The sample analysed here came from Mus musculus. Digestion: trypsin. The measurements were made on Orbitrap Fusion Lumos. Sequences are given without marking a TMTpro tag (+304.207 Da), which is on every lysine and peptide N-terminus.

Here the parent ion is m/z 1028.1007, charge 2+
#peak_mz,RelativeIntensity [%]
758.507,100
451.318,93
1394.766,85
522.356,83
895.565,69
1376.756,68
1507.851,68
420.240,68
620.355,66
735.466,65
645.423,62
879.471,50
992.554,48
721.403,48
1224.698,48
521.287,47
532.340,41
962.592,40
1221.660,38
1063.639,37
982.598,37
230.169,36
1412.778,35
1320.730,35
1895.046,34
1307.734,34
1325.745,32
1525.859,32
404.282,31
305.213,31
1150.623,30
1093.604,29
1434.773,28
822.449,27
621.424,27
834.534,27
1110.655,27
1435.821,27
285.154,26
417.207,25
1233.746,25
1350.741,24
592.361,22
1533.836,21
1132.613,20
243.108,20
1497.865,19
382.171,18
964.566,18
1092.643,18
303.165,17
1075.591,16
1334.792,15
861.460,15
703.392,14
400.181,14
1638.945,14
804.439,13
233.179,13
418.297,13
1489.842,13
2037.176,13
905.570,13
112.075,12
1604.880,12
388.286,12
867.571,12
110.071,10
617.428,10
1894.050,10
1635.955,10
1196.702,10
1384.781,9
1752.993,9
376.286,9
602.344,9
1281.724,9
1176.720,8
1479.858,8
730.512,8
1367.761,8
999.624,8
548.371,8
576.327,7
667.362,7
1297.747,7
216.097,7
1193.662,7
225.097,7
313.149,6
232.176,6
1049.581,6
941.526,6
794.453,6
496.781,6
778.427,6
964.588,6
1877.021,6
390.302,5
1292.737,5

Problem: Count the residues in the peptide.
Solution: The peptide has 15 residues.

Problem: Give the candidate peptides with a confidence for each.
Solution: {"DTVTTGLTGAVNVAK": "almost certain, 99%"}

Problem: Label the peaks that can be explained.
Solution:
451.318: y1
522.356: y2
420.240: b1
620.355: b3
735.466: y4
879.471: b6
992.554: b7
721.403: b4
521.287: b2
962.592: y7
1221.660: b10
1063.639: y8
1320.730: b11
305.213: intact tag
1150.623: b9
1093.604: b8
1434.773: b12
822.449: b5
621.424: y3
834.534: y5
285.154: int AVN
1233.746: y10
592.361: a3
1533.836: b13
1132.613: b9-H2O
964.566: a7
1075.591: b8-H2O
1334.792: y11
861.460: b6-H2O
703.392: b4-H2O
804.439: b5-H2O
905.570: y6
1604.880: b14
1635.955: y14
602.344: b3-H2O
1176.720: y9
1193.662: a10
794.453: a5
1292.737: a11